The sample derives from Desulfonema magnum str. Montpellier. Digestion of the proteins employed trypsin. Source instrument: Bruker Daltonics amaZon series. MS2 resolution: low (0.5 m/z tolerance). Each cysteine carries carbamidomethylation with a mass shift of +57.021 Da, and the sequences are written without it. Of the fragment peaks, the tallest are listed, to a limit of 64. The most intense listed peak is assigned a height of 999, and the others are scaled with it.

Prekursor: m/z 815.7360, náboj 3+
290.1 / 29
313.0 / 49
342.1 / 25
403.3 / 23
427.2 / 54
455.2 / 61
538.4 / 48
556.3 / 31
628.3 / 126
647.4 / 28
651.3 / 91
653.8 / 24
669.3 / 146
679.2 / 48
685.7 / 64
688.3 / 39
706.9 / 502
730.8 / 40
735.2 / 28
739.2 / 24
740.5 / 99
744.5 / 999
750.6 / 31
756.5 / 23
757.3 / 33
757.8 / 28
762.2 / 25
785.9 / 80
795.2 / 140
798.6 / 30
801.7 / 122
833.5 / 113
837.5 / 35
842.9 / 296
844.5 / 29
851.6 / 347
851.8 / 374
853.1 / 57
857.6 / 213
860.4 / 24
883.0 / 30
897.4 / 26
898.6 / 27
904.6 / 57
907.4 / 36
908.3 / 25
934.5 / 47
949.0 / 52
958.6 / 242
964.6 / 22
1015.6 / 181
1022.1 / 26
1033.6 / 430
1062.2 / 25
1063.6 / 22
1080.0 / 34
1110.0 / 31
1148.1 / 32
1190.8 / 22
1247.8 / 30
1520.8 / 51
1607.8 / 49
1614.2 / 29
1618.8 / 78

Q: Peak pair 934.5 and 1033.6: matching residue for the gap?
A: Delta = 99.1; match: valine (V) (residue mass 99.1).

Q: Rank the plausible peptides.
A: EYIDKGDLVPDEITIPMILDR (0.99)

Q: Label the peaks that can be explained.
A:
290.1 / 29 [y2]
313.0 / 49 [?]
342.1 / 25 [?]
403.3 / 23 [y3]
427.2 / 54 [?]
455.2 / 61 [?]
538.4 / 48 [?]
556.3 / 31 [?]
628.3 / 126 [?]
647.4 / 28 [y5]
651.3 / 91 [?]
653.8 / 24 [?]
669.3 / 146 [?]
679.2 / 48 [?]
685.7 / 64 [?]
688.3 / 39 [?]
706.9 / 502 [y12^2+]
730.8 / 40 [?]
735.2 / 28 [?]
739.2 / 24 [?]
740.5 / 99 [?]
744.5 / 999 [y6 or b13^2+]
750.6 / 31 [?]
756.5 / 23 [y13^2+]
757.3 / 33 [?]
757.8 / 28 [?]
762.2 / 25 [?]
785.9 / 80 [b14-18^2+]
795.2 / 140 [b14^2+]
798.6 / 30 [?]
801.7 / 122 [?]
833.5 / 113 [?]
837.5 / 35 [?]
842.9 / 296 [b15-18^2+ or b15-17^2+]
844.5 / 29 [?]
851.6 / 347 [?]
851.8 / 374 [b15^2+]
853.1 / 57 [?]
857.6 / 213 [y7]
860.4 / 24 [?]
883.0 / 30 [?]
897.4 / 26 [?]
898.6 / 27 [?]
904.6 / 57 [?]
907.4 / 36 [?]
908.3 / 25 [?]
934.5 / 47 [b8]
949.0 / 52 [?]
958.6 / 242 [y8]
964.6 / 22 [?]
1015.6 / 181 [b9-18]
1022.1 / 26 [b18^2+]
1033.6 / 430 [b9]
1062.2 / 25 [?]
1063.6 / 22 [?]
1080.0 / 34 [?]
1110.0 / 31 [?]
1148.1 / 32 [?]
1190.8 / 22 [?]
1247.8 / 30 [?]
1520.8 / 51 [?]
1607.8 / 49 [?]
1614.2 / 29 [?]
1618.8 / 78 [?]